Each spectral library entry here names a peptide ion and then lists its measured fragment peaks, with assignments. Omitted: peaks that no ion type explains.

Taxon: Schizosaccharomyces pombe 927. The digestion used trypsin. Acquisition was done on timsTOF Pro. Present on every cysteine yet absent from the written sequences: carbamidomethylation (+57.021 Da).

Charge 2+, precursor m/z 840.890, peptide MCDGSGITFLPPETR
407.11 35 (b3)
502.27 26 (y4)
582.29 39 (y5-NH3)
590.17 23 (b6-H2O)
599.31 1000 (y5)
693.27 53 (a7)
712.40 94 (y6)
721.27 61 (b7)
804.30 51 (b8-H2O)
822.32 121 (b8)
859.47 73 (y7)
960.52 154 (y8)
1130.64 34 (y10)
Confidence in the match: 99%

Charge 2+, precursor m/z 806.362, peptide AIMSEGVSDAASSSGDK
373.17 60 (int SEGV)
403.21 63 (b4)
406.20 68 (y4)
493.23 72 (y5)
514.23 70 (b5-H2O)
589.27 81 (b6)
651.29 209 (y7)
688.33 152 (b7)
705.79 81 (y15-NH3++)
722.33 164 (y8)
775.37 67 (b8)
837.37 299 (y9)
924.39 1000 (y10)
1023.46 89 (y11)
1080.48 197 (y12)
1081.49 214 (y12 isotope)
1296.56 217 (y14)
1427.60 256 (y15)
Confidence in the match: 99%

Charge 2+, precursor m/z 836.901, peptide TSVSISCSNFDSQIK
357.18 440 (b4-H2O)
375.18 367 (b4)
470.26 177 (b5-H2O)
575.31 167 (b6)
590.31 255 (y5)
737.39 307 (y6)
827.89 193 (p-H2O++)
1098.49 907 (y9)
1185.52 870 (y10)
1385.65 191 (y12)
1484.72 282 (y13)
1672.78 1000 (p)
Confidence in the match: 99%

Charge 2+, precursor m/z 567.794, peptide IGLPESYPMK
278.15 53 (y2)
340.19 41 (int LPE)
375.20 237 (y3)
477.20 84 (int PESY)
625.30 60 (y5)
754.35 157 (y6)
851.40 1000 (y7)
1021.52 53 (y9)
Confidence in the match: 99%

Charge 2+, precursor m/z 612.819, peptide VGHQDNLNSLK
294.15 510 (b3)
342.18 371 (int NLN)
347.23 335 (y3)
422.21 215 (b4)
461.27 474 (y4)
525.77 244 (y9-H2O++)
534.77 933 (y9++)
537.24 345 (b5)
563.29 561 (y10++)
603.82 196 (p-H2O++)
651.29 548 (b6)
688.40 489 (y6)
803.43 375 (y7)
913.49 195 (y8-H2O)
914.45 436 (y8-NH3)
931.49 1000 (y8)
Confidence in the match: 99%